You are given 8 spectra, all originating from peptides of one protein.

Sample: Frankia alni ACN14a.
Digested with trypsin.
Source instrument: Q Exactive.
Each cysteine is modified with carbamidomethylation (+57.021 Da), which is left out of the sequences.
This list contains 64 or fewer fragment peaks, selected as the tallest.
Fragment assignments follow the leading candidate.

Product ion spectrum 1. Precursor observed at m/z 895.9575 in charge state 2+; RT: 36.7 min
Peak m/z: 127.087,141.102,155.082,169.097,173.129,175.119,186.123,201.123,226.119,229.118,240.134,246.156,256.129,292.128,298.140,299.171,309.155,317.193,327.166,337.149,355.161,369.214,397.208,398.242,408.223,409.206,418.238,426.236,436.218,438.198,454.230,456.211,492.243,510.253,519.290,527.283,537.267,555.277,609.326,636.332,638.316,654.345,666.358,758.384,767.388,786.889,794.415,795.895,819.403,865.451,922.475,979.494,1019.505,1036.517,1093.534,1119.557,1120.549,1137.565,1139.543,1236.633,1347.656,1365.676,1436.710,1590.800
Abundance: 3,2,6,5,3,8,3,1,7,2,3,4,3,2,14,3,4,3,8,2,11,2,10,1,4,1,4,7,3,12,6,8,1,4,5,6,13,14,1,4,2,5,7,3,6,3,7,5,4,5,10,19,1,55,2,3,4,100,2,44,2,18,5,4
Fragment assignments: 175.12 [y1 +R] | 246.16 [y2 +A] | 317.19 [y3 +A] | 418.24 [y4 +T] | 519.29 [y5 +T] | 666.36 [y6 +F] | 794.42 [y7 +Q] | 865.45 [y8 +A] | 922.48 [y9 +G] | 979.49 [y10 +G] | 1036.52 [y11 +G] | 1137.57 [y12 +T] | 1236.63 [y13 +V] | 1365.68 [y14 +E] | 1436.71 [y15 +A] | 767.39 [y16²⁺ +P] | 1590.80 [y17 +G] | 795.90 [y17²⁺] | 201.12 [b2 +VT] | 426.24 [b5 +GPA] | 555.28 [b6 +E] | 654.35 [b7 +V] | 510.25 [y11-NH3²⁺] | 1119.56 [y12-H2O] | 1120.55 [y12-NH3] | 1347.66 [y14-H2O] | 758.38 [y16-H2O²⁺] | 786.89 [y17-H2O²⁺] | 240.13 [b3-H2O] | 408.22 [b5-H2O] | 537.27 [b6-H2O] | 636.33 [b7-H2O] | 173.13 [a2] | 398.24 [a5] | 527.28 [a6] | 127.09 [GP-CO internal] | 141.10 [PA-CO internal] | 155.08 [GP internal] | 169.10 [PA internal] | 226.12 [GPA internal] | 229.12 [EV internal] | 256.13 [TGP internal] | 298.14 [PAE internal] | 327.17 [TGPA internal] | 355.16 [GPAE internal] | 397.21 [PAEV internal]
Possible peptides:
1) VTGPAEVTGGGAQFTTAAR | 0.99

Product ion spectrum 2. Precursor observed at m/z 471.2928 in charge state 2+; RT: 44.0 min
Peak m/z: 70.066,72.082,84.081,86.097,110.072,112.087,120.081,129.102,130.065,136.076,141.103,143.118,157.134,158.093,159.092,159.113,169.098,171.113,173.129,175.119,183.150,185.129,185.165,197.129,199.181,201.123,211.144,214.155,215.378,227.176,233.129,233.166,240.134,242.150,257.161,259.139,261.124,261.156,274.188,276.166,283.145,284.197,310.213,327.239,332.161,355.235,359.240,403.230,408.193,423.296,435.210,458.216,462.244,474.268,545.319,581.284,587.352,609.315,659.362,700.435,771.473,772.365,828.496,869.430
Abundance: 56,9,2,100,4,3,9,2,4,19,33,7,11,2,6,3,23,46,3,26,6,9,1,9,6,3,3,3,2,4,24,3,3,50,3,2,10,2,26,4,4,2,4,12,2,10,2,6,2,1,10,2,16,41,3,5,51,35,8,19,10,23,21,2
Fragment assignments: 175.12 [y1 +R] | 274.19 [y2 +V] | 403.23 [y3 +E] | 474.27 [y4 +A] | 587.35 [y5 +L] | 700.44 [y6 +L] | 771.47 [y7 +A] | 828.50 [y8 +G] | 171.11 [b2 +LG] | 242.15 [b3 +A] | 355.24 [b4 +L] | 158.09 [y1-NH3] | 257.16 [y2-NH3] | 143.12 [a2] | 214.16 [a3] | 327.24 [a4] | 157.13 [AL-CO internal] | 185.13 [AL internal] | 199.18 [LL-CO internal] | 227.18 [LL internal] | 72.08 [imm(V)] | 86.10 [imm(L/I)] | 112.09 [imm(R-NH3)]
Possible peptides:
1) LGALLAEVR | 0.99
Likely co-fragmented peptide: APYFWTR (2+), giving 169.10 [b2] | 276.17 [y2] | 332.16 [b3] | 462.24 [y3] | 609.32 [y4] | 869.43 [y6]

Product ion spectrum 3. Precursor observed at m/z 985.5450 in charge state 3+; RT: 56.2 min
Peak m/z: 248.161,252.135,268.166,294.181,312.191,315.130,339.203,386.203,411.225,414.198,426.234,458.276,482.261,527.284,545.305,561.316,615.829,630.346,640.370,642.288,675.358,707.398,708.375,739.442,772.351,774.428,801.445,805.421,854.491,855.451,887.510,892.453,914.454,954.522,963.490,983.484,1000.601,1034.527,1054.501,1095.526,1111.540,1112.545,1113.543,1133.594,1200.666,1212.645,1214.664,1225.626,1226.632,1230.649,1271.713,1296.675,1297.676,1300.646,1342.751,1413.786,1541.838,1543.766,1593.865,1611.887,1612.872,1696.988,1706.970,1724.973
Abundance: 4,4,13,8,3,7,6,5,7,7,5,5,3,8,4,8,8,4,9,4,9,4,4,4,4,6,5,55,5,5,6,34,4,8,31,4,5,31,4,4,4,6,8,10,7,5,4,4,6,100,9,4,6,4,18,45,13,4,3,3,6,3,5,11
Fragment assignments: 458.28 [y4] | 545.31 [y5 +S] | 708.38 [y6 +Y] | 805.42 [y7 +P] | 892.45 [y8 +S] | 963.49 [y9 +A] | 1034.53 [y10 +A] | 1133.59 [y11 +V] | 1230.65 [y12 +P] | 615.83 [y12²⁺] | 1541.84 [y15 +PTL] | 1612.87 [y16 +A] | 1214.66 [y24²⁺] | 315.13 [b4] | 414.20 [b5 +V] | 527.28 [b6 +L] | 640.37 [b7 +L] | 739.44 [b8 +V] | 1200.67 [b12] | 1271.71 [b13 +A] | 1342.75 [b14 +A] | 1413.79 [b15 +A] | 707.40 [b15²⁺] | 1611.89 [b17 +PT] | 1724.97 [b18 +L] | 1212.65 [y12-H2O] | 1593.87 [b17-H2O] | 1706.97 [b18-H2O] | 386.20 [a5] | 1696.99 [a18] | 268.17 [PVA internal] | 294.18 [PTL-H2O internal] | 312.19 [PTL internal] | 339.20 [PVAA internal] | 426.23 [PVAAS internal] | 561.32 [PLHAAA internal]
Possible peptides:
1) AGADVLLVNPLHAAAPTLPVAASPYSPVSR | 0.99

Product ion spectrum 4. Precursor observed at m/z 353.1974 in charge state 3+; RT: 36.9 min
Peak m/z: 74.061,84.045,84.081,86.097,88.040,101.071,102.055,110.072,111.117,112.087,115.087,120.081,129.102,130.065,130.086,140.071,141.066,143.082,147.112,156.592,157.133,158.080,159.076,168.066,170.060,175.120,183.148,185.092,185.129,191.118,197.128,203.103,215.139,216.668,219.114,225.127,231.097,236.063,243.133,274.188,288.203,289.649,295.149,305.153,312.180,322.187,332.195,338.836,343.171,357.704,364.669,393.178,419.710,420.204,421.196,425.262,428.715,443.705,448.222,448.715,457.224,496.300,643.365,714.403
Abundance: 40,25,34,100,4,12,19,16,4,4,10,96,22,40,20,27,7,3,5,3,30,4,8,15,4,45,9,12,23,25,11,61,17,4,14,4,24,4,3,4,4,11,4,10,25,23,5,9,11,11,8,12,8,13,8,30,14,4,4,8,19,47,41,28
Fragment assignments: 175.12 [y1 +R] | 312.18 [y2 +H] | 156.59 [y2²⁺] | 425.26 [y3 +L] | 496.30 [y4 +A] | 643.37 [y5 +F] | 322.19 [y5²⁺] | 714.40 [y6 +A] | 357.70 [y6²⁺] | 231.10 [b2 +TE] | 295.15 [y2-NH3] | 74.06 [a1] | 203.10 [a2] | 157.13 [LA-CO internal] | 185.13 [LA internal] | 191.12 [AF-CO internal] | 215.14 [EL-CO internal] | 219.11 [AF internal] | 243.13 [EL internal] | 332.20 [LAF internal] | 84.05 [imm(E-H2O)] | 86.10 [imm(L/I)] | 102.06 [imm(E)] | 110.07 [imm(H)] | 112.09 [imm(R-NH3)] | 120.08 [imm(F)]
Possible peptides:
1) TELAFALHR | 0.99

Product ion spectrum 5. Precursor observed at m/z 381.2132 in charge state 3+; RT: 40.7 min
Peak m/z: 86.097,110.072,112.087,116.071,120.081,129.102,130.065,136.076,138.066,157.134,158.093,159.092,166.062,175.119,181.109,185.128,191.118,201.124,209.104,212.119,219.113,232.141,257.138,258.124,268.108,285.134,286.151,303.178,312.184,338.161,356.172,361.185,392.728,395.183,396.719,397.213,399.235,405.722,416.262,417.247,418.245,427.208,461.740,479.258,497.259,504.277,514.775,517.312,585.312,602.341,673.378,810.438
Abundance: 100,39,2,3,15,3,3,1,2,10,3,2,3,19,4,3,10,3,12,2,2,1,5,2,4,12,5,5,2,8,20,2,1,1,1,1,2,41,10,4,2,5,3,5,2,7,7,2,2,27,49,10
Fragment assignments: 175.12 [y1 +R] | 303.18 [y2 +Q] | 416.26 [y3 +L] | 602.34 [y4 +W] | 673.38 [y5 +A] | 810.44 [y6 +H] | 405.72 [y6²⁺] | 479.26 [y7²⁺ +F] | 514.78 [y8²⁺ +A] | 185.13 [b2 +IA] | 158.09 [y1-NH3] | 286.15 [y2-NH3] | 399.24 [y3-NH3] | 585.31 [y4-NH3] | 397.21 [y6-NH3²⁺] | 157.13 [a2] | 181.11 [HA-CO internal] | 191.12 [AF-CO internal] | 209.10 [HA internal] | 219.11 [AF internal] | 257.14 [FH-CO internal] | 258.12 [AW internal] | 285.13 [FH internal] | 356.17 [AFH internal] | 395.18 [HAW internal] | 427.21 [AFHA internal] | 86.10 [imm(L/I)] | 110.07 [imm(H)] | 112.09 [imm(R-NH3)] | 120.08 [imm(F)] | 159.09 [imm(W)]
Possible peptides:
1) IAFHAWLQR | 0.99

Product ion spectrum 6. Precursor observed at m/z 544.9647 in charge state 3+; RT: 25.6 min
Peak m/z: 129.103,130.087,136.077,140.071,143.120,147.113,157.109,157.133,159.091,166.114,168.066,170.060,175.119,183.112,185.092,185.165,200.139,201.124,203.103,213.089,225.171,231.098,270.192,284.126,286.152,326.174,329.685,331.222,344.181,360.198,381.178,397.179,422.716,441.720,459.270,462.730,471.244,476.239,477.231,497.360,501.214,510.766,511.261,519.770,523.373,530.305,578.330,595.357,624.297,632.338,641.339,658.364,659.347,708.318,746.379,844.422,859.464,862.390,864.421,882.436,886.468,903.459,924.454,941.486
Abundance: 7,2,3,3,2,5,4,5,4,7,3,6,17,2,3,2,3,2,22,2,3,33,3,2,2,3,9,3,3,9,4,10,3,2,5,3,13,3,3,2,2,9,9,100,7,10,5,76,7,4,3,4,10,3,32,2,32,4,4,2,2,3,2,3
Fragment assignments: 175.12 [y1 +R] | 331.22 [y2 +R] | 166.11 [y2²⁺] | 658.36 [y5 +PTE] | 329.69 [y5²⁺] | 844.42 [y7 +GE] | 422.72 [y7²⁺] | 941.49 [y8 +P] | 471.24 [y8²⁺] | 519.77 [y9²⁺ +P] | 270.19 [b2 +RI] | 595.36 [b5 +PLD] | 157.11 [y1-H2O] | 641.34 [y5-NH3] | 924.45 [y8-NH3] | 462.73 [y8-NH3²⁺] | 510.77 [y9-H2O²⁺] | 511.26 [y9-NH3²⁺] | 578.33 [b5-NH3] | 185.09 [DP-CO internal] | 203.10 [TE-CO internal] | 213.09 [DP internal] | 231.10 [TE internal] | 284.13 [PGE internal] | 286.15 [ER internal] | 326.17 [PLD internal] | 381.18 [PPGE internal]
Possible peptides:
1) RIPLDPPGEPTERR | 0.99

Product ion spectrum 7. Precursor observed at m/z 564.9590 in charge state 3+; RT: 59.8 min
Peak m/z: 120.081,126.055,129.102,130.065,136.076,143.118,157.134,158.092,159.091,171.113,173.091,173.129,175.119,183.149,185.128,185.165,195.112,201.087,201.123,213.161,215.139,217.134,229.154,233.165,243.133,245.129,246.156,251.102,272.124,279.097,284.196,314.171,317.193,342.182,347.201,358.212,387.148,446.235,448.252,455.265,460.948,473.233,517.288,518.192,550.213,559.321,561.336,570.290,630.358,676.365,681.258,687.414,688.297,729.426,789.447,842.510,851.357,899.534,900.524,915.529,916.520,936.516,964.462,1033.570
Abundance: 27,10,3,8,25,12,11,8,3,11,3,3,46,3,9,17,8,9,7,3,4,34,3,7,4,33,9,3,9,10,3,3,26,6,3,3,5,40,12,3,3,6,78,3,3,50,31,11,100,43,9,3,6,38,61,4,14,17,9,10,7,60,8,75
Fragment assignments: 175.12 [y1 +R] | 246.16 [y2 +A] | 317.19 [y3 +A] | 446.24 [y4 +E] | 559.32 [y5 +L] | 630.36 [y6 +A] | 729.43 [y7 +V] | 842.51 [y8 +L] | 899.53 [y9 +G] | 279.10 [b2 +YD] | 550.21 [b5 +AEA] | 681.26 [b6 +M] | 851.36 [b8 +LG] | 158.09 [y1-NH3] | 251.10 [a2] | 272.12 [AEA internal] | 284.20 [LGL internal] | 314.17 [ALE internal] | 136.08 [imm(Y)]
Possible peptides:
1) YDAEAMLGLVALEAAR | 0.99

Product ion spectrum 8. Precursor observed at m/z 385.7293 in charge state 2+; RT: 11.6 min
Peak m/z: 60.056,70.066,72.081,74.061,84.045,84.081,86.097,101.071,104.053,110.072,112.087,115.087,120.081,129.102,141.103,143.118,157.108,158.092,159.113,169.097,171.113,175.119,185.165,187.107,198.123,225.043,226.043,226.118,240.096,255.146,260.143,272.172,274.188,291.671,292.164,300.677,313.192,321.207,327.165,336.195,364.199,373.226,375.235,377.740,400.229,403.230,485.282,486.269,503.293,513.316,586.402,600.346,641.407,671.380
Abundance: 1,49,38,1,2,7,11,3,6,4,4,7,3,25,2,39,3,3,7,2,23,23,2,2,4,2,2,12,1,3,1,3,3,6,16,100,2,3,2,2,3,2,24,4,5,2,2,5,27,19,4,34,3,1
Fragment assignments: 175.12 [y1 +R] | 274.19 [y2 +V] | 375.24 [y3 +T] | 503.29 [y4 +Q] | 600.35 [y5 +P] | 300.68 [y5²⁺] | 671.38 [y6 +A] | 336.20 [y6²⁺] | 171.11 [b2 +VA] | 157.11 [y1-H2O] | 158.09 [y1-NH3] | 485.28 [y4-H2O] | 486.27 [y4-NH3] | 291.67 [y5-H2O²⁺] | 292.16 [y5-NH3²⁺] | 143.12 [a2] | 141.10 [AP-CO internal] | 169.10 [AP internal] | 198.12 [PQ-CO internal] | 226.12 [PQ internal] | 327.17 [PQT internal] | 70.07 [imm(P)] | 72.08 [imm(V)] | 74.06 [imm(T)] | 84.05 [imm(Q-NH3)] | 101.07 [imm(Q)] | 112.09 [imm(R-NH3)]
Possible peptides:
1) VAPQTVR | 0.99

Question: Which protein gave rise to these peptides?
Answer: 4-alpha-glucanotransferase (malQ, Q0RPM8).

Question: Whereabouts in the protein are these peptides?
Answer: VAPQTVR (55-61), RIPLDPPGEPTERR (125-138), AGADVLLVNPLHAAAPTLPVAASPYSPVSR (229-258), IAFHAWLQR (398-406), YDAEAMLGLVALEAAR (530-545), VTGPAEVTGGGAQFTTAAR (666-684), TELAFALHR (685-693), LGALLAEVR (755-763).

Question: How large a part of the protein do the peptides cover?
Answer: The peptides include 113 of the 792 residues of the protein (14%).